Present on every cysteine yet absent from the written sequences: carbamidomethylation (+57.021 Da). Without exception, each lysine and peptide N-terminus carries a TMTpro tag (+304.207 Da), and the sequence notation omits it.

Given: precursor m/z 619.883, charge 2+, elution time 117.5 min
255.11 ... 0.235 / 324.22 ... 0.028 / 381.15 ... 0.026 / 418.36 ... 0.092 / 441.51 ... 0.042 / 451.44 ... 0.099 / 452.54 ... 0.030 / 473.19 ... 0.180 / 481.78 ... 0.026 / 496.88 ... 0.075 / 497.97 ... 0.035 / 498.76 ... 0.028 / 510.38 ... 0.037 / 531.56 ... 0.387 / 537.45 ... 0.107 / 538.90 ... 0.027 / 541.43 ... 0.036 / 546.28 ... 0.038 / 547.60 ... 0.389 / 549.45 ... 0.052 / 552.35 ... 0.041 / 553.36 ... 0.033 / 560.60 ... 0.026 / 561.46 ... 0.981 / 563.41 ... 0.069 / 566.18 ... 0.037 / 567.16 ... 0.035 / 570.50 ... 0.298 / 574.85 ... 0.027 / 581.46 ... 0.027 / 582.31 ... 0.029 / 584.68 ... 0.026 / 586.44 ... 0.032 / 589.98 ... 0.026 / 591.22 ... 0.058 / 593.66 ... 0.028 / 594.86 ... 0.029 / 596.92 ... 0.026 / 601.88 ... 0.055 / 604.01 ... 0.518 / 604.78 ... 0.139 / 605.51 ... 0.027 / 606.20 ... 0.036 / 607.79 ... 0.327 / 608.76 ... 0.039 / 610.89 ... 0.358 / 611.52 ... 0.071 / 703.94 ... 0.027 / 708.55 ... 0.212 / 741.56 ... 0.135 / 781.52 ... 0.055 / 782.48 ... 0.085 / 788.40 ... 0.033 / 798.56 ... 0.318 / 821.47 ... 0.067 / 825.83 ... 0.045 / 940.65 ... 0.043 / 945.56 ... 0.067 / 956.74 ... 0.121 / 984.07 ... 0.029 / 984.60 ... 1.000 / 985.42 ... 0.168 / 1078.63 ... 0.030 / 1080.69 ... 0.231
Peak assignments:
b6	984.60
b7++	561.46
b2	531.56
parent-H2O++	610.89
b5	798.56
y2	255.11
y6	708.55
b6 isotope	985.42
b4	741.56
a6	956.74
b1	418.36
y7	821.47
Peptide call: LIPLGWHV
Match confidence: very high, 99%
Monoisotopic mass: 1237.7508 Da | Share of listed intensity explained: 51% | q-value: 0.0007 | Protein match: Retinoschisin (Rs1, Q9Z1L4) | Precursor neutral mass: 1237.751 Da | Specificity: one end was not made by the enzyme | Order not fixed by the main ion series: P3-L4

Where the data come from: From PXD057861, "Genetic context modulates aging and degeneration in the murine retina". Species sampled: Mus musculus. Conditions of this sample: material: retina; mixed conditions: nine mouse strains at 4, 12 and 18 months, both sexes, plus pooled carrier channel. The peptides come from proteins digested with trypsin. Setup: Orbitrap Eclipse, CID. Fragment masses are of low resolution, good to about 0.5 m/z.